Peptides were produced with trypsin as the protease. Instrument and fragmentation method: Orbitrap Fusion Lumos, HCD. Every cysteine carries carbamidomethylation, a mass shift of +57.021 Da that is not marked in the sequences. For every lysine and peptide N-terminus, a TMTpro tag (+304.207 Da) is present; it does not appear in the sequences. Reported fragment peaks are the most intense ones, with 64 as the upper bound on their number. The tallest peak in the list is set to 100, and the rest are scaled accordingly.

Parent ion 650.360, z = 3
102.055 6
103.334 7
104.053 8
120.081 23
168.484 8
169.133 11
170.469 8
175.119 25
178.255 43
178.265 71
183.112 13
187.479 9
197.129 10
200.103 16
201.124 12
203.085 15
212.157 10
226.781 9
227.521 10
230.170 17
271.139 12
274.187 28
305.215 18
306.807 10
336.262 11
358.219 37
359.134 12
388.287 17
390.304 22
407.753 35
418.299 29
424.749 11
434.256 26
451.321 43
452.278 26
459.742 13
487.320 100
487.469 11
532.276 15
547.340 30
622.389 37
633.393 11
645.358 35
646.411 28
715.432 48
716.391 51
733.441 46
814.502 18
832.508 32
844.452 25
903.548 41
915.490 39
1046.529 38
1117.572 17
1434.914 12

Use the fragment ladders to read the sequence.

The precursor sits at m/z 650.360 with charge 3+, so the neutral mass is 1948.058 Da.

The y series goes from the C-terminus, and its starting value is water plus a proton (19.018):
y1 175.119: +156.101 = R
y2 274.187: +99.068 = V
y4 532.276: +258.089 = a gap consistent with E + E
y5 645.358: +113.082 = L/I
y6 716.391: +71.033 = A
y7 844.452: +128.061 = Q
y8 915.490: +71.038 = A
y9 1046.529: +131.039 = M
y10 1117.572: +71.043 = A
MH+ minus the last y ion: 831.49 = an unassigned stretch

b ladder, read from the N-terminal end, beginning with a proton (1.007):
b1 434.256: +433.249 = E with the terminal +304.21
b2 547.340: +113.084 = L/I
b3 646.411: +99.071 = V
b4 733.441: +87.030 = S
b5 832.508: +99.067 = V
b6 903.548: +71.040 = A

So far the sequence reads ELVSVAMAQAL[gap 258.089]VR, with masses in place of the unread parts. Read L as L or I.

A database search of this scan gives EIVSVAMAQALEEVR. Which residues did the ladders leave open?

EE accounts for the 258.089 gap (calc. 258.085).
Whole peptide: calculated 1948.062 Da, measured 1948.058.

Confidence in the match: confident, 99%
Ions assigned: 102.055 is E immonium, 104.053 is M immonium, 175.119 is y1, 200.103 is int. AQ, 203.085 is int. AM, 271.139 is int. AQA, 274.187 is y2, 305.215 is intact tag, 434.256 is b1, 532.276 is y4, 547.340 is b2, 645.358 is y5, 646.411 is b3, 715.432 is b4-H2O, 716.391 is y6, 733.441 is b4, 814.502 is b5-H2O, 832.508 is b5, 844.452 is y7, 903.548 is b6, 915.490 is y8, 1046.529 is y9, 1117.572 is y10